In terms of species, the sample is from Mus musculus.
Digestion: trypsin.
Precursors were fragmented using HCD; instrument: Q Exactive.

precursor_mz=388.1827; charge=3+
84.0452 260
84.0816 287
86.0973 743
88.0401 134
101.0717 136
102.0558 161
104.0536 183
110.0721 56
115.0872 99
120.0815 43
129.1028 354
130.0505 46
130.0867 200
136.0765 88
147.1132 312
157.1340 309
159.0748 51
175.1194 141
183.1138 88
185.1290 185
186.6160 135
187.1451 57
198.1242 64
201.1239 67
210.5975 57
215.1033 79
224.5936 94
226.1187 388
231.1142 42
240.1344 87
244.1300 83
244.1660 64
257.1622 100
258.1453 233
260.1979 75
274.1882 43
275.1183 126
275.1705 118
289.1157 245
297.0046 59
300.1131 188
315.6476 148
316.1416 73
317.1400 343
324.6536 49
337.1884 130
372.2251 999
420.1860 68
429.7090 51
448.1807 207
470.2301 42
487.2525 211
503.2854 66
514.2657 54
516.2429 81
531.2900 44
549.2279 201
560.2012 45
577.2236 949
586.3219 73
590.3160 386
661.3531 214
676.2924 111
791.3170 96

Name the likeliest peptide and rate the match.
C(cam)RMQ(deam)VDPQK, probability 0.99

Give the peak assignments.
147.1132: y1
275.1705: y2
372.2251: y3
186.6160: y3²⁺
487.2525: y4
244.1300: y4²⁺
586.3219: y5
317.1400: b2
159.0748: b2²⁺
448.1807: b3
224.5936: b3²⁺
577.2236: b4
289.1157: b4²⁺
676.2924: b5
791.3170: b6
129.1028: y1-H2O
130.0867: y1-NH3
257.1622: y2-H2O
258.1453: y2-NH3
470.2301: y4-NH3
300.1131: b2-NH3
560.2012: b4-NH3
420.1860: a3
549.2279: a4
198.1242: int. PQ-CO
215.1033: int. VD
226.1187: int. PQ
84.0452: imm. Q-NH3
84.0816: imm. K-NH3
88.0401: imm. D
101.0717: imm. Q
104.0536: imm. M

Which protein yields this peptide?
Solute carrier family 25 member 3 (Slc25a3, Q8VEM8), residues 86 to 94.

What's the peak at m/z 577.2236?
m/z 577.2236 = b4; the first 4 residues (CRMQ), charge 1+.

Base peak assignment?
Peak m/z 372.2251 -> y3: the last 3 residues (PQK), charge 1+.